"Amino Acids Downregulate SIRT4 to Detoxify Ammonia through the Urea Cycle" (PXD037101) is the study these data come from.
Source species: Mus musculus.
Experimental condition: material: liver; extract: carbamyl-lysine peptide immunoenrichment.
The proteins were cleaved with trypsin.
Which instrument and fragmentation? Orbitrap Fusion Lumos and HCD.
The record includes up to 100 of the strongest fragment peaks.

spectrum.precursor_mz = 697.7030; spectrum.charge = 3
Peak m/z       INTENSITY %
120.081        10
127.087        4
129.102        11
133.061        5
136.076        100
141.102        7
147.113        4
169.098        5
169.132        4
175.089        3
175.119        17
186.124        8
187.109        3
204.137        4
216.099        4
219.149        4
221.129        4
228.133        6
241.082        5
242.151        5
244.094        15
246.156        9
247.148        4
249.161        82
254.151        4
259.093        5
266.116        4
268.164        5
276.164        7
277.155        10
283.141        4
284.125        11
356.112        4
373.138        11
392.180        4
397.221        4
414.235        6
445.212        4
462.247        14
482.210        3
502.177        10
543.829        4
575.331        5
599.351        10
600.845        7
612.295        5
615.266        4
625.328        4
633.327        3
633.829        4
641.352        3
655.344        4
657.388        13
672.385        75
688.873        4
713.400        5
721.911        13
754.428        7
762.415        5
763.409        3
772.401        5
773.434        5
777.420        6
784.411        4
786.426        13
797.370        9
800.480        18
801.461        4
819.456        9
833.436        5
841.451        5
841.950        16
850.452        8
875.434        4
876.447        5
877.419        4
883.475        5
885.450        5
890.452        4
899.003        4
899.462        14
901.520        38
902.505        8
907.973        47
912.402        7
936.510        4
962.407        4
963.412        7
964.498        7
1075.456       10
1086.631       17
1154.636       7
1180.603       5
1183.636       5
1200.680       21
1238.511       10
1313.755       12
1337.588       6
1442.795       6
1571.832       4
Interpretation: YIDQEELNK(+57.02)TKPIWTR
How sure: 0.90
PTMs: carbamidomethylation on K9 | Formula: C94H147N25O29 | Calculated mass: 2090.0797 Da | Mass error: +3.6 ppm | Share of listed intensity explained: 66% | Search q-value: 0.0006 | Stretches of unproven order: none
Labelled peaks: [(136.076, "imm Y"), (175.119, "y1"), (216.099, "internal DQ-CO"), (228.133, "internal LN"), (241.082, "internal EE-H2O"), (244.094, "internal DQ"), (249.161, "a2"), (259.093, "internal EE"), (276.164, "y2"), (277.155, "b2"), (392.180, "b3"), (397.221, "internal PIW"), (445.212, "y3-NH3"), (462.247, "y3"), (502.177, "internal DQEE"), (543.829, "y8++"), (575.331, "y4"), (600.845, "y9++"), (655.344, "y5-NH3"), (657.388, "y10++"), (672.385, "y5"), (713.400, "y11-NH3++"), (721.911, "y11++"), (777.420, "y12-H2O++"), (786.426, "y12++"), (800.480, "y6"), (841.451, "y13-H2O++"), (841.950, "y13-NH3++"), (850.452, "y13++"), (899.462, "b14-H2O++"), (901.520, "y7"), (907.973, "y14++"), (964.498, "y15++"), (1086.631, "y8"), (1183.636, "y9-NH3"), (1200.680, "y9"), (1313.755, "y10"), (1442.795, "y11"), (1571.832, "y12")]